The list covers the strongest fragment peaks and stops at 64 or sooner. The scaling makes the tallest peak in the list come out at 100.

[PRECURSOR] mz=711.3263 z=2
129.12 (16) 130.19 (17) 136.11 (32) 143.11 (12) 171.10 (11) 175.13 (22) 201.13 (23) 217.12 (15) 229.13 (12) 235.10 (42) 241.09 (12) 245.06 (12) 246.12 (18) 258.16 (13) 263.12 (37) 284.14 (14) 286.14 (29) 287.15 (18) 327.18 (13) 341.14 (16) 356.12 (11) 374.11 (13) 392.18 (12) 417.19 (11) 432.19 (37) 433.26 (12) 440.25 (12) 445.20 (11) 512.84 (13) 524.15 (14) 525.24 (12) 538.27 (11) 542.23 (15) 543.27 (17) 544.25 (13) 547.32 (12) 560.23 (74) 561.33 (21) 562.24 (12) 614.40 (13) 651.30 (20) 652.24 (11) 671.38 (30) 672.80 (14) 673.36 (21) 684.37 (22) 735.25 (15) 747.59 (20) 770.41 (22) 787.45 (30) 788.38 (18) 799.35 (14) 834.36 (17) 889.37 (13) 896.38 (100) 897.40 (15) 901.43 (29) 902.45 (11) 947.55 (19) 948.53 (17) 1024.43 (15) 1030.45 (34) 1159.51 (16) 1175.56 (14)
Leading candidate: FDEENNIQWAR
Confidence: confident
Modifications: none; Molecular formula: C62H88N18O21; Monoisotopic mass: 1420.6371 Da; Error: +0.6 ppm; Share of listed intensity explained: 43%; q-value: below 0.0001; Protein match: Polyphosphate kinase (ppk, Q116U7); Protein positions: 441-451; Organism: Trichodesmium erythraeum; Neutral mass: 1420.638 Da; Residues whose order the peaks leave open: F1-D2
Peak labels: 175.13 (y1), 229.13 (y2-NH3), 235.10 (a2), 245.06 (b2-H2O), 246.12 (y2), 263.12 (b2), 374.11 (b3-H2O), 392.18 (b3), 432.19 (y3), 433.26 (y3 M+1), 542.23 (y4-H2O), 543.27 (y4-NH3), 560.23 (y4), 561.33 (y4 M+1), 673.36 (y5), 770.41 (y6-NH3), 787.45 (y6), 788.38 (y6 M+1), 834.36 (a7), 901.43 (y7), 902.45 (y7 M+1), 1030.45 (y8), 1159.51 (y9)

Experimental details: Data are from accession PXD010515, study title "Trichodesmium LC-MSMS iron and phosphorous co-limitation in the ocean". Sample organism: Trichodesmium erythraeum IMS101. Recorded for this sample: strain: IMS101. The proteins were cleaved with trypsin. Instrument | Orbitrap Fusion. Fragments were measured at unit resolution, so match them within 0.5 m/z.